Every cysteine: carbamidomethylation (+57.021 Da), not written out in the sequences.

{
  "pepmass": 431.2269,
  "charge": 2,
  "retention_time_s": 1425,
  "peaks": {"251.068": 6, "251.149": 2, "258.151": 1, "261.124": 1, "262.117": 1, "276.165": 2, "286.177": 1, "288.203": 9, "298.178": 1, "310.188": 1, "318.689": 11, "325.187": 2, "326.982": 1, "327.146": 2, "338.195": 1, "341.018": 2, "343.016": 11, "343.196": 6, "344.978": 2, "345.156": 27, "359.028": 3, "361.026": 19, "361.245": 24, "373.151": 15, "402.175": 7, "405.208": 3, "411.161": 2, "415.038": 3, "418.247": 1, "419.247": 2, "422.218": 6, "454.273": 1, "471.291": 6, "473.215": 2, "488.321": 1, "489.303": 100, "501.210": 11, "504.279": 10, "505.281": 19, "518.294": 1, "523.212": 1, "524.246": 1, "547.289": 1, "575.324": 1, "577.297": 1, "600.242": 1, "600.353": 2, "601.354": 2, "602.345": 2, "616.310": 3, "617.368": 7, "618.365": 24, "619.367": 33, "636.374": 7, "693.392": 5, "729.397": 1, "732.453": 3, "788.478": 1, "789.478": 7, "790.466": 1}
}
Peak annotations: no ion series assigned
Proposed sequence: no peptide assigned

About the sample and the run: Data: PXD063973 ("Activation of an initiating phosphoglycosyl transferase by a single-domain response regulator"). Species: Myxococcus xanthus DK 1622. Conditions of this sample: strain: DK1622 background; material: cells. Digest: trypsin. MS2 spectra: HCD, acquired on Orbitrap Exploris 480.